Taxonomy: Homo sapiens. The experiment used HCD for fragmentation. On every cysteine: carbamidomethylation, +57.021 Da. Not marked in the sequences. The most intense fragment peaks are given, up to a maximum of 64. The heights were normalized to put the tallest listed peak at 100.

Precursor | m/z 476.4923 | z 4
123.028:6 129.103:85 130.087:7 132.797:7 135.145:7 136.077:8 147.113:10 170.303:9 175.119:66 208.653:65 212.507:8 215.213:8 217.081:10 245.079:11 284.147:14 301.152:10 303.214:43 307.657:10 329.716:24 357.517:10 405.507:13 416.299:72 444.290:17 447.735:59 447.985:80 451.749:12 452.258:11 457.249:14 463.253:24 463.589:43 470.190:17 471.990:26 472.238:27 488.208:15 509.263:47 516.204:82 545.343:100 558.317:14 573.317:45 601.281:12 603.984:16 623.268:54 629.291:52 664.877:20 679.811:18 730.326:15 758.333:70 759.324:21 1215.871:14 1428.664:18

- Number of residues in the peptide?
  15 residues in total.

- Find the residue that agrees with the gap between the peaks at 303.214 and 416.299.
  Delta = 113.085; match: leucine or isoleucine (L/I) (residue mass 113.084).

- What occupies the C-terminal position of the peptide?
  Arginine, written R.

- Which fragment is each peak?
  175.12 [y1], 208.65 [y3²⁺], 217.08 [a2], 245.08 [b2], 303.21 [y2], 329.72 [y5²⁺], 416.30 [y3], 447.74 [y14⁴⁺], 447.99 [y14⁴⁺ iso1], 451.75 [y7²⁺], 463.25 [y11³⁺], 471.99 [prec-H2O⁴⁺], 472.24 [prec-NH3⁴⁺], 488.21 [a4], 509.26 [y8²⁺], 516.20 [b4], 545.34 [y4], 573.32 [y9²⁺], 623.27 [b10²⁺], 629.29 [b5], 679.81 [b11²⁺], 758.33 [b6]

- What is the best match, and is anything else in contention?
  DERDLEKDDELELKR 0.99